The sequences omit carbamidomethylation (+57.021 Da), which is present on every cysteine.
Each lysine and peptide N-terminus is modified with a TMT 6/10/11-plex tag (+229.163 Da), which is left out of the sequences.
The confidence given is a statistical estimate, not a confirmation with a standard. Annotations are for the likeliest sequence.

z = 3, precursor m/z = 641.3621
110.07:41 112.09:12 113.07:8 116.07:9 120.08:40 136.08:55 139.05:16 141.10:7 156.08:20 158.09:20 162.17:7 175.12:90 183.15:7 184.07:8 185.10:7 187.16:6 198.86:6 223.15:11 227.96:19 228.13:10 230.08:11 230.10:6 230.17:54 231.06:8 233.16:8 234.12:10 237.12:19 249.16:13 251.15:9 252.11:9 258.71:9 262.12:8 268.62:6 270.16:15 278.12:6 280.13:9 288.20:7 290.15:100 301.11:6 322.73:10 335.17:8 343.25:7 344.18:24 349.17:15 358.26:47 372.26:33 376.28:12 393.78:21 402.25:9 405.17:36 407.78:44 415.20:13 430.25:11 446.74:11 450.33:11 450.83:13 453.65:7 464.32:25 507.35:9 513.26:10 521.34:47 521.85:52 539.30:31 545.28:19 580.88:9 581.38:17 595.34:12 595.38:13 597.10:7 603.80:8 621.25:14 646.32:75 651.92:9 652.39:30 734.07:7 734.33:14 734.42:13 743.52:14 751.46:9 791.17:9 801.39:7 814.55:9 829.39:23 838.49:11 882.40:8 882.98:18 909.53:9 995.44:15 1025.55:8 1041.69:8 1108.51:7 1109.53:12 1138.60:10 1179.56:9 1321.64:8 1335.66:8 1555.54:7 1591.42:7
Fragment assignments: 175.12 [y1 +R], 290.15 [y2 +D], 405.17 [y3 +D], 621.25 [y5 +TD], 734.33 [y6 +I], 995.44 [y8 +NF], 1179.56 [y10 +AI], 1335.66 [y12 +GV], 322.73 [b2^2 +KG], 743.52 [b3 +V], 372.26 [b3^2], 814.55 [b4 +A], 407.78 [b4^2], 464.32 [b5^2 +I], 1041.69 [b6 +N], 521.34 [b6^2], 158.09 [y1-17], 228.13 [int(GVA)], 112.09 [imm. R-17], 120.08 [imm. F], 230.17 [tag ion], 521.85 [b6^2 13C]
Putative peptide: KGVAINFITDDDR
Match confidence: confident
Modifications: only the fixed ones | Formula: C79[13C]8H142N20[15N]2O26 | Monoisotopic mass: 1921.0675 Da | Mass error: -1.6 ppm | Backbone bonds with an ion: 11 of 12 | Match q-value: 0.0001 | Neutral mass: 1921.064 Da

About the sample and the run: The sample was prepared from Drosophila melanogaster. Recorded for this sample: material: embryos; time: 18-24 h after egg laying; extract: anti-HA immunoprecipitation; mixed conditions: BRWD3-HA IP and Oregon-R control IP, 3 replicates each. Digestion: trypsin. Fragmentation: HCD; instrument: Orbitrap Fusion.